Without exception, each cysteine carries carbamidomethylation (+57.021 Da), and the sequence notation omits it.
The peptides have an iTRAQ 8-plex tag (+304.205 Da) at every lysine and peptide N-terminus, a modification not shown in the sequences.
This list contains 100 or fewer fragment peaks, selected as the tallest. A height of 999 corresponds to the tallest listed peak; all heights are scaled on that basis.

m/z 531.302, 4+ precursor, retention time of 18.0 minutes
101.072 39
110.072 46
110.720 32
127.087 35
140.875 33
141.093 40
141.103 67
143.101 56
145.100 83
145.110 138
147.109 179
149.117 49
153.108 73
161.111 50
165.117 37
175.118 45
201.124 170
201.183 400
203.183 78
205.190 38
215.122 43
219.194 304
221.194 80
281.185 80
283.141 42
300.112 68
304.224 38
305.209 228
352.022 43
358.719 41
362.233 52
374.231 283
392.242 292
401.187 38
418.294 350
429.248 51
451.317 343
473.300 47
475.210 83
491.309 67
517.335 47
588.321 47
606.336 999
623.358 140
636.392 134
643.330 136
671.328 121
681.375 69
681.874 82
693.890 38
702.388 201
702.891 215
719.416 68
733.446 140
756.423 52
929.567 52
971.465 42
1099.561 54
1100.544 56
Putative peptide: SVDISACRPVPGQK
Confidence in the match: 99%
Alternatives: -
PTMs: only the fixed ones
Chemical formula: C77[13C]14H156N26[15N]2O27S
Share of listed intensity explained: 45%
Bond coverage: 9 of 13
Precursor neutral mass: 2121.179 Da
Order not shown by the fragments: S5-A6, C7-R8, P9-V10, G12-Q13
Ions assigned:
451.317 y1+
636.392 y3+
733.446 y4+
929.567 y6+
623.358 y8++
702.388 y10++
392.242 b1+
491.309 b2+
606.336 b3+
719.416 b4+
358.719 y4-NH3++
473.300 b2-H2O+
588.321 b3-H2O+
283.141 internal PGQ
101.072 immonium Q
305.209 intact tag
702.891 y10++ M+1

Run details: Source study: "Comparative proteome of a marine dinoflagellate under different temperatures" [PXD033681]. The sample under study is from Prorocentrum donghaiense. Recorded for this sample: material: cells; medium: K medium in filtered seawater (30 psu); itraq mix: 19, 22, 25 and 28 °C, two biological replicates each. Cleavage enzyme: trypsin. Tandem mass spectra were obtained on Q Exactive by means of HCD fragmentation.